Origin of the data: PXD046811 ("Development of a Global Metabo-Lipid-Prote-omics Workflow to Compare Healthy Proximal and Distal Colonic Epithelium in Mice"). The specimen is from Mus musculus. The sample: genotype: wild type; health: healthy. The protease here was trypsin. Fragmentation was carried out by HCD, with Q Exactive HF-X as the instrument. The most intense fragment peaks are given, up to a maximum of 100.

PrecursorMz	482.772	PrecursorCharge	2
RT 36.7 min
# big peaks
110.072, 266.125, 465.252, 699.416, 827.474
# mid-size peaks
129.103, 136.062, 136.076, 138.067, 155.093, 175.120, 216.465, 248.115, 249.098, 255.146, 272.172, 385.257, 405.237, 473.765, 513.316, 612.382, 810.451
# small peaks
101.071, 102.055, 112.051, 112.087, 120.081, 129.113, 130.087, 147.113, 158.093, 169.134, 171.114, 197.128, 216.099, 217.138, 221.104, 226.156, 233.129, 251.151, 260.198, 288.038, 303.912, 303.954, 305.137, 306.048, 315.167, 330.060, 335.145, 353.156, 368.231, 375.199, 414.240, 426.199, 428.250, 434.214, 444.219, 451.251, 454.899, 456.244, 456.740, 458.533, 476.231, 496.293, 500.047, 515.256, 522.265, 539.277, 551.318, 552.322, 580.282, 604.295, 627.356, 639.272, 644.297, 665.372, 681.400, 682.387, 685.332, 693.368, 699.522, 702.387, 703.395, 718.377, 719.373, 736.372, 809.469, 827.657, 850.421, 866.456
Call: HQSVQLPR, near certain
Formula: C41H69N15O12 | Theoretical neutral mass: 963.5250 Da | Explained intensity: 67% | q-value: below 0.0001 | Taxon: Mus musculus | Neutral mass: 963.529 Da
Labelled peaks: imm(H) 110.072 | y6 699.416 | y7 827.474 | b2 266.125 | b2-NH3 249.098 | y2-NH3 255.146 | p-H2O²⁺ 473.765 | y5 612.382 | y2 272.172 | y7-H2O²⁺ 405.237 | y4 513.316 | y7-NH3 810.451 | y1 175.120 | b2-H2O 248.115 | y3 385.257 | y7-H2O 809.469 | b3 353.156 | internal QSV 315.167 | imm(Q) 101.071 | b6 693.368 | b5 580.282 | b4-H2O 434.214 | y6-H2O 681.400 | y3-NH3 368.231 | imm(R-NH3) 112.087 | y7²⁺ 414.240 | y4-NH3 496.293 | internal SVQL 428.250 | a6 665.372 | internal QS 216.099 | b3-H2O 335.145 | y1-NH3 158.093 | imm(R) 129.113 | y6-NH3 682.387
Probably co-isolated: SRAEAETM[Oxidation]YQIK, charge 3, m/z 481.57; its peaks: y1 147.113 | y2 260.198 | b4 444.219 | b5 515.256 | y4 551.318 | b6 644.297